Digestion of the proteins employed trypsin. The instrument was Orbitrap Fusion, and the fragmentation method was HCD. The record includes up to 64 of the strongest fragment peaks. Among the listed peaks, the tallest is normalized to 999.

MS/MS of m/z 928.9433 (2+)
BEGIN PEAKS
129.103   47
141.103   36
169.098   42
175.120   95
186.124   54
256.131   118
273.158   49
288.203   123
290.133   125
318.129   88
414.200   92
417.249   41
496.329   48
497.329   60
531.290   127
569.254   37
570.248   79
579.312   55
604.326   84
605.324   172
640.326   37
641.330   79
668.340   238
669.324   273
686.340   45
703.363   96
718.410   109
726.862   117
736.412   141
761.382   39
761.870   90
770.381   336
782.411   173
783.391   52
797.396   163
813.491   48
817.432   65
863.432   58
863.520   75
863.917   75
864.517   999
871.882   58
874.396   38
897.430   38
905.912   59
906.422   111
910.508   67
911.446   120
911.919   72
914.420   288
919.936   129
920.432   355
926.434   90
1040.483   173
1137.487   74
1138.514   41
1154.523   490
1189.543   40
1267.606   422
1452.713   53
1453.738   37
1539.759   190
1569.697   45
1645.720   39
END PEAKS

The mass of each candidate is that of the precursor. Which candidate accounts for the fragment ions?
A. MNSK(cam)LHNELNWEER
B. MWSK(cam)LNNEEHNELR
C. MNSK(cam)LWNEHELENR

Choice B, MWSK(cam)LNNEEHNELR. For the b and y ions, the match counts are 2 for A, 19 for B and 6 for C.

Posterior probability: 90%
Identified fragments: {"y1": 175.120, "y2": 288.203, "y3": 417.249, "y4": 531.290, "y5": 668.340, "y6": 797.396, "y7": 926.434, "y8": 1040.483, "y9": 1154.523, "y10": 1267.606, "y11": 1452.713, "y11++": 726.862, "y12": 1539.759, "y12++": 770.381, "y13++": 863.432, "b2": 318.129, "b5": 703.363, "b9": 1189.543, "b12": 1569.697, "y9-NH3": 1137.487, "y9-NH3++": 569.254, "y12-H2O++": 761.382, "y12-NH3++": 761.870, "b5-NH3": 686.340, "b7-NH3": 914.420, "a2": 290.133, "precursor-H2O++": 919.936, "precursor-NH3++": 920.432, "internal-SK(cam)": 273.158}